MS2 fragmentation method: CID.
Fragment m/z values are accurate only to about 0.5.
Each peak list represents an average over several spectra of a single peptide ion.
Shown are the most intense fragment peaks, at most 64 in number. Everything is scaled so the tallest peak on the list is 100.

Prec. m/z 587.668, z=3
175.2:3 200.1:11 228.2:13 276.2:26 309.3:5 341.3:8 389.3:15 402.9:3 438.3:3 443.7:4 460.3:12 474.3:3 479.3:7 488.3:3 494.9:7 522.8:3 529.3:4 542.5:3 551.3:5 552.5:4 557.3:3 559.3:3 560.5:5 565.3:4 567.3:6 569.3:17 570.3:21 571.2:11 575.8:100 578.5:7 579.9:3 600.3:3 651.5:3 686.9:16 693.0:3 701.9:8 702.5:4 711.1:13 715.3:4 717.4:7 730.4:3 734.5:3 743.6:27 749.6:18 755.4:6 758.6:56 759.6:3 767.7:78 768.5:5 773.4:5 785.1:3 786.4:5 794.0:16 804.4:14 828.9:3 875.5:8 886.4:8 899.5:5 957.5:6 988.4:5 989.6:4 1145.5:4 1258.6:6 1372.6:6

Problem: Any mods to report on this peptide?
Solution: No, none.

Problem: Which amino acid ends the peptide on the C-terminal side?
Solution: R, arginine.

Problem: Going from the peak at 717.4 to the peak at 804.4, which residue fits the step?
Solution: Observed 87.0, residue mass 87.0, matched to serine (S).

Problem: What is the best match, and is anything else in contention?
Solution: NIIFVSVLASEQALTR
Conf.: 99%

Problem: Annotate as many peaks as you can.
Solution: [(767.7, "y14²⁺"), (758.6, "y14-H2O²⁺"), (743.6, "b14²⁺"), (276.2, "y2"), (570.3, "b5-NH3 or y5-H2O"), (569.3, "b5-H2O"), (686.9, "b13²⁺"), (794.0, "b15²⁺"), (389.3, "y3"), (804.4, "y7"), (228.2, "b2"), (711.1, "y13²⁺"), (460.3, "y4"), (200.1, "a2"), (701.9, "y13-H2O²⁺"), (341.3, "b3"), (875.5, "y8"), (578.5, "b11-H2O²⁺"), (479.3, "b9²⁺"), (494.9, "y9²⁺"), (717.4, "y6"), (755.4, "b7-H2O"), (957.5, "b9"), (773.4, "b7"), (786.4, "y7-H2O"), (488.3, "b4"), (785.1, "b15-H2O²⁺"), (438.3, "y8²⁺"), (734.5, "b14-H2O²⁺"), (175.2, "y1"), (522.8, "b10²⁺"), (651.5, "b12²⁺"), (402.9, "y7²⁺")]

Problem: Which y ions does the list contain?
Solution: y1, y2, y3, y4, y6, y7, y8, y9, y13 and y14.